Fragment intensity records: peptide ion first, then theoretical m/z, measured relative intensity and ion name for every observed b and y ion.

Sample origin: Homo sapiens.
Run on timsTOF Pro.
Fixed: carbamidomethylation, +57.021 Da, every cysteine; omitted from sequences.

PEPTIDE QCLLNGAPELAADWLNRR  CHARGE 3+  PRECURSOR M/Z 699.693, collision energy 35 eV
(289.096 41%) b2
(372.717 62%) y5++
(402.181 57%) b3
(557.809 43%) y9++
(629.308 64%) b5
(670.857 44%) y11++
(686.329 26%) b6
(706.376 76%) y12++
(734.886 36%) y13++
(744.426 23%) y5
(791.908 100%) y14++
(848.450 76%) y15++
(854.419 40%) b8
(904.992 45%) y16++
(983.461 29%) b9
(1001.528 34%) y8
(1114.612 14%) y9
(1167.583 5%) b11

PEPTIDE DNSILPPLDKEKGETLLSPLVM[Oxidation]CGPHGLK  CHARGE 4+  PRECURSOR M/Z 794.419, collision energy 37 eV
(230.077 39%) b2
(317.109 92%) b3
(317.218 33%) y3
(384.695 44%) y7++
(430.193 100%) b4
(454.277 3%) y4
(507.747 41%) y9++
(543.277 18%) b5
(551.330 54%) y5
(608.352 40%) y6
(612.815 76%) y11++
(656.331 31%) y12++
(675.867 37%) b12++
(704.378 23%) b13++
(712.873 30%) y13++
(737.383 24%) b7
(768.382 50%) y7
(769.415 36%) y14++
(875.965 21%) b16++
(912.971 37%) y17++
(915.418 43%) y8
(976.023 14%) b18++
(977.018 30%) y18++
(1014.486 26%) y9
(1081.091 27%) b20++
(1105.587 15%) y20++
(1127.570 13%) y10
(1130.625 20%) b21++
(1163.101 18%) y21++
(1224.623 22%) y11
(1268.169 18%) y23++
(1311.655 21%) y12
(1312.669 3%) b24++
(1373.238 24%) y25++
(1424.739 14%) y13

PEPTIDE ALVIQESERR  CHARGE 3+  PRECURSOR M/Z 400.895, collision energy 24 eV
(284.197 19%) b3
(331.220 30%) y2
(402.702 30%) y6++
(459.244 100%) y7++
(508.778 77%) y8++
(547.295 20%) y4
(565.320 54%) y9++
(676.337 22%) y5
(804.396 25%) y6
(917.480 10%) y7